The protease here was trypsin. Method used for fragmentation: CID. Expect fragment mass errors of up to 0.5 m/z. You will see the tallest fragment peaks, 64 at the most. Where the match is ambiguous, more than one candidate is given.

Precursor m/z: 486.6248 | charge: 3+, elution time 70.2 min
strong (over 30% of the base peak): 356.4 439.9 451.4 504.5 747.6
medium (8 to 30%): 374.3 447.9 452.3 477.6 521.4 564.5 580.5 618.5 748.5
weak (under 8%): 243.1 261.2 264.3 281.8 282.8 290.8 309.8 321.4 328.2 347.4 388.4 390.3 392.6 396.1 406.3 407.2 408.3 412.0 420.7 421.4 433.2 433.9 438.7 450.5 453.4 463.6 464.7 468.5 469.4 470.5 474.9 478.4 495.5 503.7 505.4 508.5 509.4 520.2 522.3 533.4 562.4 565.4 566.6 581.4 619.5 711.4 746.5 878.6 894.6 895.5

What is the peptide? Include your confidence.
[TMTpro]-SLLEMEK[TMTpro]
Match confidence: 0.99
Close rivals: n/a

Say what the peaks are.
- 356.4: y3^2
- 374.3: b4^2
- 439.9: b5^2
- 451.4: y1
- 452.3: y1 13C
- 477.6: y5^2
- 504.5: b6^2
- 580.5: y2
- 581.4: y2 13C
- 618.5: b3
- 619.5: b3 13C
- 711.4: y3
- 747.6: b4
- 748.5: b4 13C
- 878.6: b5